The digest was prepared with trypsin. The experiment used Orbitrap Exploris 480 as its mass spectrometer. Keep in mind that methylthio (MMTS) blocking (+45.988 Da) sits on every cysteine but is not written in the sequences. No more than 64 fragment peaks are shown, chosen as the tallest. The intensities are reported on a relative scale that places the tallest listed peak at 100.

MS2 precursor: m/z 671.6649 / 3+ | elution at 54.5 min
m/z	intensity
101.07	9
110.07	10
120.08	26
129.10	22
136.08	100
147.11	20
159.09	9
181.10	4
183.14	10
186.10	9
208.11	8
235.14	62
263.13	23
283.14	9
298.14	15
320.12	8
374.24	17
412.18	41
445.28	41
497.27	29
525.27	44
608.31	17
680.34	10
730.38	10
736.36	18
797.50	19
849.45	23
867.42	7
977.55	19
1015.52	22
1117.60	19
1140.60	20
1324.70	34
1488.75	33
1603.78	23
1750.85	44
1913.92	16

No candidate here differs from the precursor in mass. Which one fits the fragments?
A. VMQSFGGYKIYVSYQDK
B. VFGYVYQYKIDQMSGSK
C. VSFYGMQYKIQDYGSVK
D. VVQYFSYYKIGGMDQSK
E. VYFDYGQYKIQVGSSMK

E, sequence VYFDYGQYKIQVGSSMK.

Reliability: 0.99
What each peak is:
101.07 immonium Q
120.08 immonium F
129.10 y1-H2O
136.08 immonium Y
147.11 y1
235.14 a2
608.31 y6
736.36 y7
849.45 y8
867.42 y15-NH3^2
977.55 y9
1140.60 y10
1488.75 y13
1603.78 y14
1750.85 y15
1913.92 y16